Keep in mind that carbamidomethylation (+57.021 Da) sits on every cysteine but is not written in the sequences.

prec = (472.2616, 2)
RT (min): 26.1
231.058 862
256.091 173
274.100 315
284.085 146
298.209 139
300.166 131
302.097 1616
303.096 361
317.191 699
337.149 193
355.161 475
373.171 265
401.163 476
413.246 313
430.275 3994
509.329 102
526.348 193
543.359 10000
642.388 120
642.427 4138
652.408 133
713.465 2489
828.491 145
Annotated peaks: 317.191 -> y3 +AAR; 430.275 -> y4 +I; 543.359 -> y5 +L; 642.427 -> y6 +V; 713.465 -> y7 +A; 828.491 -> y8 +D; 231.058 -> b2 +DD; 302.097 -> b3 +A; 401.163 -> b4 +V; 300.166 -> y3-NH3; 413.246 -> y4-NH3; 284.085 -> b3-H2O; 274.100 -> a3; 373.171 -> a4; 298.209 -> LIA internal
What it could be:
  DDAVLIAAR (confidence 99%)
Mods: none
Calculated mass: 942.5134 Da
Mass error: -5.1 ppm
Explained intensity: 94%
Protein: Major tail protein (19, Q9B0A2)
Location: 5-13
Order not shown by the fragments: A7-R9

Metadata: Sample species: Mycobacterium phage Bxb1. Recorded for this sample: material: purified phage particles; extract: SDS lysate, S-trap tryptic digest. The digest was prepared with trypsin. Analysis was carried out on timsTOF Pro 2.